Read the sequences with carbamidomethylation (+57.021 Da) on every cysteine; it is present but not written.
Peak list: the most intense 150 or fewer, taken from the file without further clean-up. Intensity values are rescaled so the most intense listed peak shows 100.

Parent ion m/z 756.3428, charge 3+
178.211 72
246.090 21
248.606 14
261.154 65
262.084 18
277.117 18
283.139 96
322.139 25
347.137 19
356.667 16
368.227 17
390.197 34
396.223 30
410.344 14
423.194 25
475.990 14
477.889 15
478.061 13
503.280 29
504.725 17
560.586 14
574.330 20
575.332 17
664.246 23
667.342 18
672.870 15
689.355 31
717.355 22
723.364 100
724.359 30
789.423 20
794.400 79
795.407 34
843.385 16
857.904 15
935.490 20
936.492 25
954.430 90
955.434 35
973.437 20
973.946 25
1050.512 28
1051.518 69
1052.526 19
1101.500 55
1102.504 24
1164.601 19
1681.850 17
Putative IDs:
1) SAYPGQITSNM(ox)FCAGYLEGGK, 0.90
Formula: C98H147N25O33S2
Monoisotopic mass: 2266.0035 Da
Precursor error: +1.4 ppm
Bonds covered: 9 of 20
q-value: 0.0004
Protein match: Serine protease 1 (PRSS1, P00760)
Precursor neutral mass: 2266.007 Da
Peak identities: 261.154 y(3), 390.197 y(4), 503.280 y(5), 723.364 y(7), 794.400 y(8), 954.430 y(9), 1101.500 y(10), 973.437 y(18)^2+, 322.139 b(3), 717.355 b(7), 1102.504 b(11)-CH4SO, 262.084 internal NM(ox), 283.139 internal PGQ, 396.223 internal PGQI, 795.407 y(8) isotope, 955.434 y(9) isotope, 973.946 y(18)^2+ isotope
Probable co-eluting peptide: MNTLDFVDQASLR/2 at m/z 755.37, with 246.090 b(2), 347.137 b(3), 574.330 y(5), 689.355 y(6), 935.490 y(8), 1050.512 y(9)

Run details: Sample origin: Mycolicibacterium smegmatis. Conditions of this sample: material: cells; genotype: CarD-FLAG; treatment: anhydrotetracycline induction; dose: 1 ng/mL anhydrotetracycline; time: exponential phase (6 h); medium: Middlebrook 7H9 with 0.2% glycerol and 0.05% Tween 80; extract: anti-FLAG immunoprecipitation eluate. Peptides were generated by digestion with trypsin. Mass spectrometer: Orbitrap Fusion Lumos. Fragmentation method: HCD.